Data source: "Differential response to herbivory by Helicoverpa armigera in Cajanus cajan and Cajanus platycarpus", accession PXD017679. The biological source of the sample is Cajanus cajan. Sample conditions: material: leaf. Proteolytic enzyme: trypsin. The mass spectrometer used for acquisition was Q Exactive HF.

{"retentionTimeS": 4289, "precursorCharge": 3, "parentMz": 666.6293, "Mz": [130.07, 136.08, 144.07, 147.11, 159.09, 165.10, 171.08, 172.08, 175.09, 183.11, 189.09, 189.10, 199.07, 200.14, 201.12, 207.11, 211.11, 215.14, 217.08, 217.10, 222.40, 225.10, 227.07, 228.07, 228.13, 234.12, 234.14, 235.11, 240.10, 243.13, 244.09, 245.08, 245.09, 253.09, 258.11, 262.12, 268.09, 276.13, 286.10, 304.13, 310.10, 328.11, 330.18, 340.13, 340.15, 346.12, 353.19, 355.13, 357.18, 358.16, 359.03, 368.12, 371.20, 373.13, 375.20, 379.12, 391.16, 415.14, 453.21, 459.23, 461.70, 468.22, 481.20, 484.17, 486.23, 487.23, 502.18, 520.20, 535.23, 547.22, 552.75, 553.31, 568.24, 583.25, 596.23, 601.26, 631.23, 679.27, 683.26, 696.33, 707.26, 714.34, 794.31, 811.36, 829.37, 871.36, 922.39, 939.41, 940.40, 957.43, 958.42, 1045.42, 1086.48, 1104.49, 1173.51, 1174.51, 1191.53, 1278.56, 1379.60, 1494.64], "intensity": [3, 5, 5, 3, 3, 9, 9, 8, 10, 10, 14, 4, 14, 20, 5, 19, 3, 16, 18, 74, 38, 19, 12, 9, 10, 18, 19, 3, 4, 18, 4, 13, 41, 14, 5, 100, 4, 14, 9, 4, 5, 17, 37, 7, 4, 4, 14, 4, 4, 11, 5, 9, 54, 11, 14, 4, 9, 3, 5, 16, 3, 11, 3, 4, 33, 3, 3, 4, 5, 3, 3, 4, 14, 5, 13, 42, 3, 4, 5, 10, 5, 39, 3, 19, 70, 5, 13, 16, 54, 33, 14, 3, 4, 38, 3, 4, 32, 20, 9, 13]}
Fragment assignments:
  147.11 y(1) +K
  234.14 y(2) +S
  371.20 y(3) +H
  486.23 y(4) +D
  601.26 y(5) +D
  714.34 y(6) +L
  829.37 y(7) +D
  957.43 y(8) +Q
  1104.49 y(9) +F
  552.75 y(9)^2+
  1191.53 y(10) +S
  1278.56 y(11) +S
  1379.60 y(12) +T
  1494.64 y(13) +D
  262.12 b(2) +FN
  375.20 b(3) +L
  353.19 y(3)-H2O
  468.22 y(4)-H2O
  235.11 y(4)-NH3^2+
  583.25 y(5)-H2O
  696.33 y(6)-H2O
  811.36 y(7)-H2O
  939.41 y(8)-H2O
  940.40 y(8)-NH3
  1086.48 y(9)-H2O
  1173.51 y(10)-H2O
  245.09 b(2)-NH3
  234.12 a(2)
  171.08 int. TS-H2O
  189.09 int. TS
  199.07 int. DT-H2O
  200.14 int. NL-CO
  215.14 int. LE-CO
  217.08 int. DT
  225.10 int. HS
  227.07 int. ED-H2O
  228.13 int. NL
  243.13 int. LE
  244.09 int. QD
  245.08 int. ED
  253.09 int. DH
  276.13 int. FQ
  328.11 int. EDT-H2O
  340.13 int. DHS
  340.15 int. LED-H2O
  346.12 int. EDT
  357.18 int. NLE
  358.16 int. LED
  368.12 int. DDH
  391.16 int. FQD
  481.20 int. LDDH
  1174.51 y(10)-H2O iso1
Putative peptide: FNLEDTSSFQDLDDHSK
P(correct): 99%
Mods: none
Theoretical neutral mass: 1996.8650 Da
Error: +0.5 ppm
Bonds covered: 15 of 16
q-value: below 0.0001
Protein's organism: Cajanus cajan
Order not fixed by the main ion series: F1-N2